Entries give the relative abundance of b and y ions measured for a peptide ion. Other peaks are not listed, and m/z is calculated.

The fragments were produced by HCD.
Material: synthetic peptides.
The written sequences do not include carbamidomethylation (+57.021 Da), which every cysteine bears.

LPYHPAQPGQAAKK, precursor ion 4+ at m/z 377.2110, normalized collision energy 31
147.113 45 y1
209.145 6 y4++
211.144 5 b2
275.208 20 y2
332.526 4 y10+++
340.182 2 b6++
346.245 25 y3
350.211 57 y7++
378.212 4 y11+++
404.211 18 b7++
417.282 51 y4
432.567 3 y12+++
464.918 7 y13+++
498.285 18 y10++
511.266 7 b4
545.341 16 y5
566.815 5 y11++
602.362 36 y6
679.356 6 b6
699.415 100 y7
807.415 9 b7
827.473 2 y8
898.510 4 y9
961.489 2 b9
995.563 7 y10

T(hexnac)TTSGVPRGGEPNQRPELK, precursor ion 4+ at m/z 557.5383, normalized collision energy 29
147.113 5 y1
260.197 14 y2
491.277 16 y8++
545.297 2 y15+++
574.308 4 y16+++
607.990 31 y17+++
641.673 15 y18+++
739.397 18 y13++
788.931 5 y14++
817.442 23 y15++
860.958 39 y16++
911.482 100 y17++
962.006 6 y18++
981.548 2 y8

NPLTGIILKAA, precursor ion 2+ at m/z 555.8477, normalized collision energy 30
161.092 29 y2
212.103 52 b2
289.187 76 y3
325.187 82 b3
402.271 44 y4
426.235 37 b4
483.256 14 b5
498.826 59 y10++
511.324 12 b10++
515.355 40 y5
596.340 24 b6
628.439 13 y6
685.461 72 y7
709.424 35 b7
786.508 100 y8
822.508 23 b8
899.592 22 y9

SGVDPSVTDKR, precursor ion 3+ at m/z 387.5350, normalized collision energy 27
145.061 13 b2
175.119 6 y1
244.129 4 b3
260.148 2 y4++
303.214 36 y2
309.682 1 y5++
353.198 5 y6++
359.156 4 b4
401.725 100 y7++
418.241 4 y3
459.238 27 y8++
508.772 4 y9++
519.289 19 y4
537.283 7 y10++
543.241 2 b6
618.357 12 y5
705.389 19 y6
802.442 15 y7
917.469 3 y8

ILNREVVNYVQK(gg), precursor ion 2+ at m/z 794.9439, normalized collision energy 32
227.175 3 b2
261.156 93 y1
363.219 1 b6++
389.214 45 y2
469.775 10 b8++
488.283 18 y3
497.319 5 b4
551.306 11 b9++
626.362 11 b5
651.346 9 y4
725.430 26 b6
765.389 7 y5
824.499 43 b7
864.457 3 y6
938.542 73 b8
1101.605 85 b9
1200.674 100 b10
1248.670 1 y9
1328.732 64 b11
1362.712 5 y10

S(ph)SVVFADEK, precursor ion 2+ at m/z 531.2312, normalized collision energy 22
147.113 3 y1
255.038 3 b2
276.155 19 y2
354.106 39 b3
354.682 2 y6++
391.182 6 y3
404.216 5 y7++
453.174 8 b4
462.219 16 y4
600.243 2 b5
609.288 66 y5
708.356 100 y6
807.425 11 y7
894.457 4 y8

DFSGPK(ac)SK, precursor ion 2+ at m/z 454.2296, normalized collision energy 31
147.113 3 y1
234.145 6 y2
251.155 7 y4++
263.103 19 b2
279.666 3 y5++
323.182 2 y6++
350.135 2 b3
404.250 5 y3
501.303 29 y4
558.325 35 y5
645.357 100 y6